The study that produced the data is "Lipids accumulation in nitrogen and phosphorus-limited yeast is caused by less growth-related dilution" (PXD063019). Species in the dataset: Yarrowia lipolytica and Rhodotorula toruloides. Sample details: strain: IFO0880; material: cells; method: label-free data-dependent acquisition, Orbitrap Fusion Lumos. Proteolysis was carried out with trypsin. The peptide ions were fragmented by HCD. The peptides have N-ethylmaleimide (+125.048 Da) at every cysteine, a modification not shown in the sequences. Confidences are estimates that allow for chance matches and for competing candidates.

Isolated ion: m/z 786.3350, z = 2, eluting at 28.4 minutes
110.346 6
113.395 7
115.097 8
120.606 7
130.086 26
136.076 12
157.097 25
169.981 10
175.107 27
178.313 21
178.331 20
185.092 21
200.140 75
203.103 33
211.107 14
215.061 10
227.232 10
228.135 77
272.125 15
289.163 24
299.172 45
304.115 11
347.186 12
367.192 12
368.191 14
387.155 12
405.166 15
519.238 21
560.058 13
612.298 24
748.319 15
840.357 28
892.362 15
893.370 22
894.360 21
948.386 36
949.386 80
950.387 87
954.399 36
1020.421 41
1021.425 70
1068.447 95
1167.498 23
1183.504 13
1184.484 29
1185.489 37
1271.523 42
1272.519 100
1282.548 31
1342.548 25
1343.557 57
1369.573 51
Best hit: TTSDVNNCGSTGYK
Conf.: 0.99
Chemical formula: C63H98N18O27S; Monoisotopic mass: 1570.6570 Da; Mass error: -1.0 ppm; Share of listed intensity explained: 30%; Protein: Proteophosphoglycan 5 (FGENESH: predicted gene_8.199, A0A0K3CHR2); Residues: 56-69; Organism: Rhodotorula toruloides; Measured neutral mass: 1570.655 Da; Peptide ends: one end was not made by the enzyme
Annotation:
- 130.086: y1-NH3
- 136.076: imm. Y
- 175.107: a2
- 185.092: b2-H2O
- 203.103: b2
- 272.125: b3-H2O
- 304.115: TSD internal
- 367.192: y3
- 387.155: b4-H2O
- 405.166: b4
- 612.298: y6
- 840.357: y7
- 954.399: y8
- 1068.447: y9
- 1167.498: y10
- 1282.548: y11
- 1369.573: y12